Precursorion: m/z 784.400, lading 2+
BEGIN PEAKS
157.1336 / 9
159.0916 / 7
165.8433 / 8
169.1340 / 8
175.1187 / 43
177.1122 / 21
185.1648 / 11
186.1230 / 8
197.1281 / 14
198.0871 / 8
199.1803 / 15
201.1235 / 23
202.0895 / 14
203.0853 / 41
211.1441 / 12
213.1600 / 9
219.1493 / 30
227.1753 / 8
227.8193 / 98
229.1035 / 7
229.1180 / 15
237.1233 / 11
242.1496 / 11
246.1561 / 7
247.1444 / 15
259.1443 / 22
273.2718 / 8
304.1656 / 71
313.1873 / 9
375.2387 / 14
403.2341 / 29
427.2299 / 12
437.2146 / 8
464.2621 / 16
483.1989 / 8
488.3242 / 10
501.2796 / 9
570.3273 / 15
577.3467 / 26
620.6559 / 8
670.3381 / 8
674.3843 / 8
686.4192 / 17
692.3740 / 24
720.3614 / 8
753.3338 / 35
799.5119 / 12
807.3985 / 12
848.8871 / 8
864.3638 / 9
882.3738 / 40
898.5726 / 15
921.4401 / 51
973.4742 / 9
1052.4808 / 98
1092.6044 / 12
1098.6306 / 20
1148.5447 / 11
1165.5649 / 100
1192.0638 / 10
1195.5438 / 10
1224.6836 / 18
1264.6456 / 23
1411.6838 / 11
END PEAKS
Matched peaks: y1 (175.1187) | int VL-CO (185.1648) | int DI-CO (201.1235) | int VL (213.1600) | int VF-CO (219.1493) | int DI (229.1180) | y2 (246.1561) | int VF (247.1444) | b3 (304.1656) | a4 (375.2387) | b4 (403.2341) | y4 (464.2621) | y5 (577.3467) | y6 (692.3740) | y7 (807.3985) | y8 (921.4401) | y9 (1052.4808) | y10-NH3 (1148.5447) | y10 (1165.5649) | y11 (1264.6456)
Likeliest peptide: GVFVLMNDDIFAAR (confidence 99%)
Modified residues: none
Theoretical neutral mass: 1566.7864 Da
Intensity explained: 49%
Bonds covered: 10 of 13
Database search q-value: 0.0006
Neutral mass: 1566.785 Da
Stretches of unproven order: G1-F3, F11-A12

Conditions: The protease used was trypsin. Data were collected on Orbitrap Exploris 240.